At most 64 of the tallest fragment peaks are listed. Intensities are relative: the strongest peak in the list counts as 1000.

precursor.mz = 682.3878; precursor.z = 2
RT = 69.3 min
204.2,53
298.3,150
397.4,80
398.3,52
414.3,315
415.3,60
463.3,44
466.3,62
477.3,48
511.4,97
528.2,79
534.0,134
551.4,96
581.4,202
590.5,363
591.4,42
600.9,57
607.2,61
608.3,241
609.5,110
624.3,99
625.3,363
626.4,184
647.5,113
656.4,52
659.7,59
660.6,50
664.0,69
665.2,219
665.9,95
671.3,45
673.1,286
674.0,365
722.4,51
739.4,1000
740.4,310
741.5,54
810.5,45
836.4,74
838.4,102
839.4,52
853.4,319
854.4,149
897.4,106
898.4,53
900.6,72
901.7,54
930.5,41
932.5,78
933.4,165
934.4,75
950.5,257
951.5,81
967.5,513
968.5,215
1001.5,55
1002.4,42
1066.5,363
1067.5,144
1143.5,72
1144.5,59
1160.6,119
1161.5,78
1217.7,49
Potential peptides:
1. ALIVNNPNNPLGK (99%)
Matched intensity: 68%
Bond coverage: 9 of 12
Neutral mass: 1362.761 Da
Assignments:
* 204.2 = y2
* 414.3 = y4
* 528.2 = y5
* 739.4 = y7
* 853.4 = y8
* 967.5 = y9
* 1066.5 = y10
* 534.0 = y10++
* 590.5 = y11++
* 298.3 = b3
* 511.4 = b5
* 625.3 = b6
* 950.5 = b9
* 1160.6 = b11
* 1217.7 = b12
* 624.3 = y6-H2O
* 608.3 = b6-NH3
* 932.5 = b9-H2O
* 933.4 = b9-NH3
* 1143.5 = b11-NH3
* 415.3 = y4 iso1
* 609.5 = b6-NH3 iso1
* 626.4 = b6 iso1
* 740.4 = y7 iso1
* 854.4 = y8 iso1
* 934.4 = b9-NH3 iso1
* 951.5 = b9 iso1
* 968.5 = y9 iso1
* 1067.5 = y10 iso1
* 1144.5 = b11-NH3 iso1
* 1161.5 = b11 iso1

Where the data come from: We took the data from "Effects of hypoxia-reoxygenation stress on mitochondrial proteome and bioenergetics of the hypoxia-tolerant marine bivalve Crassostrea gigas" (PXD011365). Organism of origin: Magallana gigas. Digestion enzyme: trypsin. MS/MS fragmentation: CID. MS2 resolution: low (0.5 m/z tolerance).